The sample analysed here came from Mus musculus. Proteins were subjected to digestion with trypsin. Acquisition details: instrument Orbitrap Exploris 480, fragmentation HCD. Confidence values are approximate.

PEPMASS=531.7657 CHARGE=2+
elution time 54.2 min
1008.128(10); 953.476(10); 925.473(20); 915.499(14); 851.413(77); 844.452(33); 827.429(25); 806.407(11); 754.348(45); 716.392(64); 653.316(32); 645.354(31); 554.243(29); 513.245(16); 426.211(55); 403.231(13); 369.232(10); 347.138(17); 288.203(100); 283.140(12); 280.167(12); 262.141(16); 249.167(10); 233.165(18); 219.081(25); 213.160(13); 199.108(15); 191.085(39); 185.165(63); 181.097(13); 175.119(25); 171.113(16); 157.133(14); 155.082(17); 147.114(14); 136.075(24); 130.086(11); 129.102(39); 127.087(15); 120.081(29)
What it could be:
- M(ox)AQALEDLR (confidence 0.99)
Formula: C43H75N13O16S
Theoretical neutral mass: 1061.5175 Da
Precursor mass error: -0.7 ppm
Bond coverage: 7 of 8
From protein: Lamin-B2 (Lmnb2, P21619)
Taxon: Mus musculus
Ion assignments: {"y(1)": 175.119, "y(2)": 288.203, "y(3)": 403.231, "y(5)": 645.354, "y(6)": 716.392, "y(7)": 844.452, "y(8)": 915.499, "b(2)": 219.081, "b(3)": 347.138, "y(7)-NH3": 827.429, "b(2)-CH4SO": 155.082, "b(3)-CH4SO": 283.140, "b(5)-H2O": 513.245, "a(2)": 191.085}